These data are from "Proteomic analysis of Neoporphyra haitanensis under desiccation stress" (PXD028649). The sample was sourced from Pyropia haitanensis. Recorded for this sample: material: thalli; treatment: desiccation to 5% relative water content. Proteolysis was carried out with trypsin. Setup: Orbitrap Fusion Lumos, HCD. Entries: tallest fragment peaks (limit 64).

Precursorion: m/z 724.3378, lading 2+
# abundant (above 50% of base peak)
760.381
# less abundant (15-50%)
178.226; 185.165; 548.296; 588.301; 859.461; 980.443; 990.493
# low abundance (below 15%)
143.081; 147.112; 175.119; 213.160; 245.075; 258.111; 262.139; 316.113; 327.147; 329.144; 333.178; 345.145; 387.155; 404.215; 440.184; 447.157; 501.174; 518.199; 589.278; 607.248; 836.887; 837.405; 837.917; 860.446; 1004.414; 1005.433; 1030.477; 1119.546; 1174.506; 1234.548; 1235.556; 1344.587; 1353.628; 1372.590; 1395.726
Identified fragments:
- y1, 175.119
- y4, 548.296
- y6, 760.381
- y7, 859.461
- y8, 990.493
- y9, 1119.546
- y10, 1234.548
- b2, 143.081
- b4, 329.144
- b5-18, 440.184
- int(AAD), 258.111
- int(ADE), 316.113
- int(AADE), 387.155
- int(ADEM), 447.157
- y10 isotope, 1235.556
Plausible peptides: {"AAADEMVPDMNKR": "firm"}
Formula: C58H98N18O21S2 | Error: +1.0 ppm | Matched intensity: 44% | Precursor neutral mass: 1446.661 Da | Cleavage: one end was not made by the enzyme